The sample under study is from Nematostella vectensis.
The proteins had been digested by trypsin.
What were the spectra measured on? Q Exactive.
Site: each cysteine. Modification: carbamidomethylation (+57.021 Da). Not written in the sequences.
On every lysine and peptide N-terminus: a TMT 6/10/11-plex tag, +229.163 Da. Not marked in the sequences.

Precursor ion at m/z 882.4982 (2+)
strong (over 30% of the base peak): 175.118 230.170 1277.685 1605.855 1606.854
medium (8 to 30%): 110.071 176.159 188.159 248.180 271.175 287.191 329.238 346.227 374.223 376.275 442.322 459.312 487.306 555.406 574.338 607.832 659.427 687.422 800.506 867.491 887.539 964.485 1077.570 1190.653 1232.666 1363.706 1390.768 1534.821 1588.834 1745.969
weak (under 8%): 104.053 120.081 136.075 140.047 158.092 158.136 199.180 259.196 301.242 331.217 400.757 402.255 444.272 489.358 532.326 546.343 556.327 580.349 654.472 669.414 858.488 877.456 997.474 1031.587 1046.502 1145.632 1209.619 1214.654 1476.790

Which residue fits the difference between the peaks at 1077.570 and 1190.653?
The distance between the peaks is 113.083, which fits the residue mass of leucine or isoleucine (L/I), 113.084.

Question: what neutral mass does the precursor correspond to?
Subtract 1.00728 from the m/z and multiply the result by 2: 1762.982 Da.

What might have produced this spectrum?
- GSISLLSSGNSMLIR (99%)

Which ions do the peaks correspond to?
immonium M = 104.053 | y1-17 = 158.092 | y1 = 175.118 | cleaved tag = 230.170 | a1 = 259.196 | y2-17 = 271.175 | b1 = 287.191 | a2 = 346.227 | b2 = 374.223 | a3 = 459.312 | b3 = 487.306 | y4 = 532.326 | a4 = 546.343 | b4-18 = 556.327 | b4 = 574.338 | a5 = 659.427 | b5-18 = 669.414 | b5 = 687.422 | b6 = 800.506 | y8 = 877.456 | b7 = 887.539 | y9 = 964.485 | b9 = 1031.587 | y10 = 1077.570 | b10 = 1145.632 | y11 = 1190.653 | b11-18 = 1214.654 | b11 = 1232.666 | y12 = 1277.685 | b12 = 1363.706 | y13 = 1390.768 | b13 = 1476.790

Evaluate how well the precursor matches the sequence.
Since the calculated m/z is 882.4980, the error works out to +0.2 ppm.

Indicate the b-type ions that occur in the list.
b1, b2, b3, b4, b5, b6, b7, b9, b10, b11, b12 and b13.